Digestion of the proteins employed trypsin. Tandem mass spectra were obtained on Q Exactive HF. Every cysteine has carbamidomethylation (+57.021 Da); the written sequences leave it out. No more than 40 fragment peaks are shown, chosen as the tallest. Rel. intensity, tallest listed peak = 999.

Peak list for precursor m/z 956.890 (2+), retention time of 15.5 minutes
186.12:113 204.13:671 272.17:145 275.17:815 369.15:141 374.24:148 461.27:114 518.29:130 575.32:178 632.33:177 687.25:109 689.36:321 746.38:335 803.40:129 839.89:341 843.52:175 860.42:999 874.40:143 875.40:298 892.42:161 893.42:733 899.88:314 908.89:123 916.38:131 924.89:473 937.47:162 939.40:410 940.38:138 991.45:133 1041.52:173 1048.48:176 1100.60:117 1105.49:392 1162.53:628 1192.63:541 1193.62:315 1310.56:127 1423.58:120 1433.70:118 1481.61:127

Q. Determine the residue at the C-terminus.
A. Lysine, K.

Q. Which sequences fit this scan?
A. GGGM(+15.99)GGGNM(+15.99)GGGMGGGGGGGSVAGK [99%]

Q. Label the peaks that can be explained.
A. 186.12 y2-H2O, 204.13 y2, 275.17 y3, 369.15 b6-CH4SO, 374.24 y4, 461.27 y5, 518.29 y6, 575.32 y7, 632.33 y8, 687.25 b9-CH4SO, 689.36 y9, 746.38 y10, 803.40 y11, 860.42 y12, 899.88 y23++, 924.89 p-CH4SO++, 991.45 y13, 1048.48 y14, 1105.49 y15, 1162.53 y16, 1423.58 y18

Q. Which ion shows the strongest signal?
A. For m/z 860.42, the assignment is y12: the last 12 residues (GGGGGGGSVAGK), charge 1+.

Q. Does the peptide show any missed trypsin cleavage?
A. It has none.

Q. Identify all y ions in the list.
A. y2, y3, y4, y5, y6, y7, y8, y9, y10, y11, y12, y13, y14, y15, y16, y18 and y23.

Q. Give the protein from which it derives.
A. RRM domain-containing protein (A0A7M7QUH8), residues 525 to 549; the same sequence is also encoded elsewhere (other genes: 3).